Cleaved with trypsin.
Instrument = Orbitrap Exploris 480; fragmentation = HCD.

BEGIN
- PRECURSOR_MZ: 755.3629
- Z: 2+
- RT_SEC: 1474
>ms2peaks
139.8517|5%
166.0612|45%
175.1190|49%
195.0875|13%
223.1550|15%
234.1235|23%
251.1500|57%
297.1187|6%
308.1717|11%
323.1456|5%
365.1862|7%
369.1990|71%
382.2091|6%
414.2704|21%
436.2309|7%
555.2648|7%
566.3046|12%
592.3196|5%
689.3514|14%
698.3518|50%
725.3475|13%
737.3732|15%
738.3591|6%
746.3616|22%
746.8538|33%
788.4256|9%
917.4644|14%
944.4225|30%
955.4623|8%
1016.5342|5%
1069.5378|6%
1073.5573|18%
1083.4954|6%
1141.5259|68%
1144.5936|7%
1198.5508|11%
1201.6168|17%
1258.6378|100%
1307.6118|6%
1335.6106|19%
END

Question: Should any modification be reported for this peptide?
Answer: Yes, this peptide carries cyclisation to pyroglutamate on the N-terminus.

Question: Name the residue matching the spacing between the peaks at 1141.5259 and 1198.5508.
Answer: It works out to 57.0249, which fits glycine (G) (residue mass 57.0215).

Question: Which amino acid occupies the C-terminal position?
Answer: The residue is arginine (R).

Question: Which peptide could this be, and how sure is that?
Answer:
1. [-17.0265]-QNAIRPYEADGHR (near certain)

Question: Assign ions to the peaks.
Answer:
m/z 369.1990: y3
m/z 1141.5259: b10
m/z 175.1190: y1
m/z 746.8538: precursor-NH3 2+
m/z 944.4225: y8
m/z 746.3616: precursor-H2O 2+
m/z 1335.6106: b12
m/z 195.0875: internal GH
m/z 566.3046: b5
m/z 1198.5508: b11
m/z 955.4623: b8
m/z 555.2648: y5
m/z 1307.6118: a12
m/z 297.1187: b3
m/z 1083.4954: y9-NH3
Apparently also in the isolation window: IHGGAGVEVQTGVER, charge 2, m/z 754.89; its peaks: b2 251.1500, b3 308.1717, b5 436.2309, b7 592.3196, y7 788.4256, y8 917.4644, y9 1016.5342, y10 1073.5573, y11 1144.5936, y12 1201.6168, y13 1258.6378